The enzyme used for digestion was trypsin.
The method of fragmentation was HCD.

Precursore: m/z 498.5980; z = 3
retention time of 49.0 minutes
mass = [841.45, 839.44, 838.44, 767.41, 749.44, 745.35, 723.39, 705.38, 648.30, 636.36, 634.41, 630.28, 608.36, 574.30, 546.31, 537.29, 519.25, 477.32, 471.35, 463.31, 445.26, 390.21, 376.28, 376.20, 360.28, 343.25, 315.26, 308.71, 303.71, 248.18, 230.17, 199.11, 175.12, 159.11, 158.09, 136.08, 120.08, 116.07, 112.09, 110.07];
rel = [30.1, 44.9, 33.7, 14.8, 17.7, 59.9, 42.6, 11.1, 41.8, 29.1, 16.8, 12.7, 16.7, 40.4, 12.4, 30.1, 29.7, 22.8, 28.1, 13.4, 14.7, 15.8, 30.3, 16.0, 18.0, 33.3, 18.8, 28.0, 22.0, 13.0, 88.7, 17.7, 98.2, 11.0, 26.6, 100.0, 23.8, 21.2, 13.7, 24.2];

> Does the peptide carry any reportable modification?
Yes, it bears a TMT 6/10/11-plex tag on K2.

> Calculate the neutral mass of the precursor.
From (m/z − 1.00728) × 3 we get 1492.772 Da.

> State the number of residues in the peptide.
10 residues.

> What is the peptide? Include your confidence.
{"LK(tmt)YDPEENTR": 0.99}

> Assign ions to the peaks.
112.09 Imm-R-NH3; 136.08 Imm-Y; 158.09 y1-NH3; 175.12 y1; 230.17 tag ion; 308.71 b3-H2O++; 390.21 y3; 471.35 b2; 519.25 y4; 630.28 y5-H2O; 634.41 b3; 636.36 int K(tmt)YD; 648.30 y5; 745.35 y6; 749.44 b4

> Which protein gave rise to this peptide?
DNA polymerase interacting tetratricopeptide repeat-containing, protein of 47 kDa (Dpit47, A1Z6M6), residues 78 to 87.